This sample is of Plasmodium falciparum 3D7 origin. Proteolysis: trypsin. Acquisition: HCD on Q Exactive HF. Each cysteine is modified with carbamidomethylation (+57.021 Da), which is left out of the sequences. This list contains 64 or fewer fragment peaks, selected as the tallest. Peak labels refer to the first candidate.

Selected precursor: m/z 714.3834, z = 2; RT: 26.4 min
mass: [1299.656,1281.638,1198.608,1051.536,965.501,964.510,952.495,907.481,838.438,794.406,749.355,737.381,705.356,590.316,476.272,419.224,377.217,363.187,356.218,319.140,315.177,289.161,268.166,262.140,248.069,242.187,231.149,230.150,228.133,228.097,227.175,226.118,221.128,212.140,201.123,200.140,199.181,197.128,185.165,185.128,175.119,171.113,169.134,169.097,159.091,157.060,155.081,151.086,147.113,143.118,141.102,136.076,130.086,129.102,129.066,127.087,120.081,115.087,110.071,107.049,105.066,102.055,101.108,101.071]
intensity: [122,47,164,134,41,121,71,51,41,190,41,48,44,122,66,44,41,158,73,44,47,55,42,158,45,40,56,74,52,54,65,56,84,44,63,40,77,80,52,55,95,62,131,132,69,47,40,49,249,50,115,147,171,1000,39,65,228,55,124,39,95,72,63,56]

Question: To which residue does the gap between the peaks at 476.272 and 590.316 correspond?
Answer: The separation is 114.044, consistent with asparagine (N) at residue mass 114.043.

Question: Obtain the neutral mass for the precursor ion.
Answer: 1426.752 Da, the result of (m/z minus 1.00728) times 2.

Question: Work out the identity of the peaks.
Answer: 147.113: y1 +K | 262.140: y2 +D | 363.187: y3 +T | 476.272: y4 +L | 590.316: y5 +N | 737.381: y6 +F | 794.406: y7 +G | 907.481: y8 +I | 964.510: y9 +G | 1051.536: y10 +S | 1198.608: y11 +F | 1299.656: y12 +T | 230.150: b2 +KT | 377.217: b3 +F | 838.438: b8 | 952.495: b9 +N | 1281.638: b12 +LTD | 129.102: y1-H2O | 130.086: y1-NH3 | 212.140: b2-H2O | 101.108: a1 | 228.133: int(GIG) | 319.140: int(GFN) | 120.081: imm F

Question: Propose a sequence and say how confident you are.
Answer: KTFSGIGFNLTDK (0.99)

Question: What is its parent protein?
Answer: Rhoptry-associated protein 1 (C5HEV6), residues 317 to 329 (other genes whose proteins hold it: 24).

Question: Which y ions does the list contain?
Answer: y1, y2, y3, y4, y5, y6, y7, y8, y9, y10, y11 and y12.

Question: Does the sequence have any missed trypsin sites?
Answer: 1, namely after K1.

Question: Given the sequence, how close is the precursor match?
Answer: Theory gives m/z 714.3801; the error is then +4.6 ppm.